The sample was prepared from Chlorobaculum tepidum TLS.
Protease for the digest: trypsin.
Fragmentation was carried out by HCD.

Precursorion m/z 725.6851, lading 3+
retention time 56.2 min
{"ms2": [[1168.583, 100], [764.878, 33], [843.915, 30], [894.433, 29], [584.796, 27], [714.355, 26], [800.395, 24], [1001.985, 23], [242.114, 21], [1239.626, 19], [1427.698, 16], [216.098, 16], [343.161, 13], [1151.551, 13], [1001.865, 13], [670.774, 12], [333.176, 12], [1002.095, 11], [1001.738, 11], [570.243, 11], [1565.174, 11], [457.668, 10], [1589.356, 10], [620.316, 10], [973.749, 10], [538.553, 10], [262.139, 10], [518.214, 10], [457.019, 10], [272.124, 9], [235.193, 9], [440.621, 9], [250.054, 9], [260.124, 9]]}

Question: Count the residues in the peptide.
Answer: The peptide has 22 residues.

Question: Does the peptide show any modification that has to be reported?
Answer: No modifications to list.

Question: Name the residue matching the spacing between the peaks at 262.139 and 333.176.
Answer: Gap of 71.037 observed, consistent with residue mass 71.037 for alanine (A).

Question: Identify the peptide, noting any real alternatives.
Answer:
* TASQTSATSTAPAGRPNGWADK: confident

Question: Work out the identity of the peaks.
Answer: {"1168.583": "y(11)", "764.878": "y(15)^2", "843.915": "y(17)^2", "894.433": "y(18)^2", "584.796": "y(11)^2", "714.355": "y(14)^2", "800.395": "b(17)^2", "1001.985": "y(20)^2", "242.114": "b(3)-H2O", "1239.626": "y(12)", "1427.698": "y(14)", "216.098": "SQ internal", "1151.551": "y(11)-NH3", "333.176": "y(3)", "620.316": "y(12)^2", "262.139": "y(2)", "260.124": "b(3)"}

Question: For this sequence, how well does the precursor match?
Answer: theoretical_mz=725.6857; error=-0.8 ppm.

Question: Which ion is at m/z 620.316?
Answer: Ion: y(12)^2. m/z: 620.316. Corresponds to the last 12 residues (APAGRPNGWADK), charge 2+.